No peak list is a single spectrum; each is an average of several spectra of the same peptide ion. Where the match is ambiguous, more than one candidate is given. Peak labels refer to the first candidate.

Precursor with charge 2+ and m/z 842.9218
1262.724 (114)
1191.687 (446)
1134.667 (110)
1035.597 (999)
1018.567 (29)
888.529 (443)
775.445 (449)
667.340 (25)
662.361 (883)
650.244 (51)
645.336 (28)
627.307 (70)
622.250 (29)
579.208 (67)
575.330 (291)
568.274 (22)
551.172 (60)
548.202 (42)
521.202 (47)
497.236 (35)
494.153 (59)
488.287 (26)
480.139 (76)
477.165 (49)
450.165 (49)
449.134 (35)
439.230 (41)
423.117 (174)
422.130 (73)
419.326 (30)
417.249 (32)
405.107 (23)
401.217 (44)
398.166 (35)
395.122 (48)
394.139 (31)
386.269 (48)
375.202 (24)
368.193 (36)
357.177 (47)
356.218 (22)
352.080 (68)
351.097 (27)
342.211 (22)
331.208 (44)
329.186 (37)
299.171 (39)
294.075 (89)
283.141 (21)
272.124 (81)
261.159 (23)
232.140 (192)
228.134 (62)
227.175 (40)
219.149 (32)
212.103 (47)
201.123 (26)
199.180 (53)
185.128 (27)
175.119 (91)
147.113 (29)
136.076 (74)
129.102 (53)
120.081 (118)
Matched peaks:
175.119	y1+ +R
232.140	y2+ +G
331.208	y3+ +V
575.330	y5+ +PF
662.361	y6+ +S
775.445	y7+ +I
888.529	y8+ +L
1035.597	y9+ +F
1134.667	y10+ +V
1191.687	y11+ +G
1262.724	y12+ +A
294.075	b3+ +AC(+47.98)A
423.117	b4+ +E
494.153	b5+ +A
551.172	b6+ +G
650.244	b7+ +V
645.336	y6-NH3+
1018.567	y9-NH3+
405.107	b4-H2O+
395.122	a4+
622.250	a7+
199.180	LI-CO internal
201.123	IS internal
227.175	LI internal
228.134	AGV internal
261.159	FL internal
272.124	AEA internal
352.080	C(+47.98)AE internal
357.177	EAGV internal
375.202	AGVF internal
401.217	PFVG internal
417.249	GVFL internal
120.081	immonium F
Likeliest peptide: AC(+47.98)AEAGVFLISPFVGR, probability 0.99
Modifications: trioxidation on C2
Formula: C75H117N19O23S
Theoretical neutral mass: 1683.8290 Da
Bond coverage: 12 of 15

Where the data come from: In terms of species, the sample is from Escherichia coli. Fragment ions were generated by HCD.